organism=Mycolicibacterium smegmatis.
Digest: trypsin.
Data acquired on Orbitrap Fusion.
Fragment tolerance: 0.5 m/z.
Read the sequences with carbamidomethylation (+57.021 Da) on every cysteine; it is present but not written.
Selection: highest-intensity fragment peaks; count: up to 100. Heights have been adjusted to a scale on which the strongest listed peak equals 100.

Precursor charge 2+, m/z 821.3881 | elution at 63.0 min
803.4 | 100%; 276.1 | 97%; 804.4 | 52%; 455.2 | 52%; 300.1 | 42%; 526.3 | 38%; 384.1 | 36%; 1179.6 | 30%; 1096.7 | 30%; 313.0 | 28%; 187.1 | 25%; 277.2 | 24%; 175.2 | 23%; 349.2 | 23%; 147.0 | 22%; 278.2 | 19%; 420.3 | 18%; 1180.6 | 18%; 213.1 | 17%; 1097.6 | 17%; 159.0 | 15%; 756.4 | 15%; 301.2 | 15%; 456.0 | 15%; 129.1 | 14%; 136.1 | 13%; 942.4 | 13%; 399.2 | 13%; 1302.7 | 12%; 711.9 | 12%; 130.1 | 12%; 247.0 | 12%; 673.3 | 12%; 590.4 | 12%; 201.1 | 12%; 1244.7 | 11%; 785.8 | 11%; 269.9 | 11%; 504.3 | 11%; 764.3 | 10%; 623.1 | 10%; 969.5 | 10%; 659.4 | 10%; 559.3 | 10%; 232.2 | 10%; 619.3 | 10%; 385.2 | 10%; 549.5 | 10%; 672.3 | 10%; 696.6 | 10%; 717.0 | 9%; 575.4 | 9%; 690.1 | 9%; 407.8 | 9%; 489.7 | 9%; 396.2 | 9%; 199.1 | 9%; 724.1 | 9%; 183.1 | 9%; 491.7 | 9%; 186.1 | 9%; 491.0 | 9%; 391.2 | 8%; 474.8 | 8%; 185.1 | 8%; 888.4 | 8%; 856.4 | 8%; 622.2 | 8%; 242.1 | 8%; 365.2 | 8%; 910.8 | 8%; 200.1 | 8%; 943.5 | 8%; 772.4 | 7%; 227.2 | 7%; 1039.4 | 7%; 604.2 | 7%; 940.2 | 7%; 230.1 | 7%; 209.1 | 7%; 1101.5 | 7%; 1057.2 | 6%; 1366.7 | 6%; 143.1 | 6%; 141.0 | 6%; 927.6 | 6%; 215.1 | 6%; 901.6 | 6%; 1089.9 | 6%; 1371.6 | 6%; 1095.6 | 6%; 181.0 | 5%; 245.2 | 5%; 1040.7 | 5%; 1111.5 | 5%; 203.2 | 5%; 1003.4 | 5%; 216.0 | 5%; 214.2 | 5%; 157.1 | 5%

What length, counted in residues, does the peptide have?
Residues: 14.

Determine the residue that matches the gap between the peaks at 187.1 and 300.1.
The peaks are 113.0 apart, matching leucine or isoleucine (L/I) with residue mass 113.1.

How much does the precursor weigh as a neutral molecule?
1640.762 Da, which is the difference m/z − 1.00728 multiplied by 2.

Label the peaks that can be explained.
y1-H2O 157.1
y1 175.2
b2 187.1
y2 276.1
b3 300.1
y3 391.2
b4 399.2
y4 504.3
a6 575.4
y5 619.3
y10^2 622.2
y6 756.4
y7 942.4
y7 iso1 943.5
y8 1039.4
y9 1096.7
y9 iso1 1097.6
b12 1366.7

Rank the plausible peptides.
{"DALVM[Oxidation]GPWHDIDTR": 0.99}

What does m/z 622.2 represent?
The ion observed at m/z 622.2 is y10^2. It represents the last 10 residues (MGPWHDIDTR), charge 2+.